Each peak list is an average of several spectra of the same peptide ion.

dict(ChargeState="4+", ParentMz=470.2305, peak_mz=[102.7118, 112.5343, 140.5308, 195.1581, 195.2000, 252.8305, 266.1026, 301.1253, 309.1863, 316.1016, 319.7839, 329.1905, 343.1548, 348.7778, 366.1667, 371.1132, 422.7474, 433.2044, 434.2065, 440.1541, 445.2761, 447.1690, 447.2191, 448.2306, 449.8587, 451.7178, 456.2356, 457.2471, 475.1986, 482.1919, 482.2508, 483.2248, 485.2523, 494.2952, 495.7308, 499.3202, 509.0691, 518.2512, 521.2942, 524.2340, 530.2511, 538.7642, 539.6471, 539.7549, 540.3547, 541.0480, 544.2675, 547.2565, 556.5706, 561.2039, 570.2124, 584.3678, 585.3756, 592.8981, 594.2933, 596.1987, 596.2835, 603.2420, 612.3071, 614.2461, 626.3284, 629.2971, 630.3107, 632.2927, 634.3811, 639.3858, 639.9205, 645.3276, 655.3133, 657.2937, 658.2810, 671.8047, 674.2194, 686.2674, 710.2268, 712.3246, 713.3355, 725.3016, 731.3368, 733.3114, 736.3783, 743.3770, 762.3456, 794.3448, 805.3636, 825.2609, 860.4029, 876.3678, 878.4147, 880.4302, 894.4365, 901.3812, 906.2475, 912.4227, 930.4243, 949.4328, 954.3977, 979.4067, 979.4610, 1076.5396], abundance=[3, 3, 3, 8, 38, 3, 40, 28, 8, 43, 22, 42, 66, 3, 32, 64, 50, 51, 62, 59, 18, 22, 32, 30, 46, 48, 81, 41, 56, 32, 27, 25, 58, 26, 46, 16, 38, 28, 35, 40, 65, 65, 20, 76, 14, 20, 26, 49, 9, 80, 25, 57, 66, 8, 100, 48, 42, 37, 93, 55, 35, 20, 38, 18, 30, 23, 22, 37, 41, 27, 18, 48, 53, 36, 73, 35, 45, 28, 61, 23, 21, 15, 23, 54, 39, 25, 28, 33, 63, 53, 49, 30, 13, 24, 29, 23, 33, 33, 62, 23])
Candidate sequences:
1. DLNIC(+57.02)SVPTFHFYHK - confident, 99%
Molecular formula: C87H124N22O23S; Theoretical neutral mass: 1876.8930 Da; Share of listed intensity explained: 18%; Stretches of unproven order: D1-N3, C5-V7, Y13-K15
Annotated peaks: y4 at 594.29, b4 at 456.24, b3 at 343.15, y8-NH3++ at 530.25, y8++ at 538.76, y6 at 878.41, y7 at 979.46, y5 at 731.34, b4 isotope at 457.25, b6-NH3 at 686.27, y3 at 447.22

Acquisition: Derived from Zea mays. Fragmentation: CID.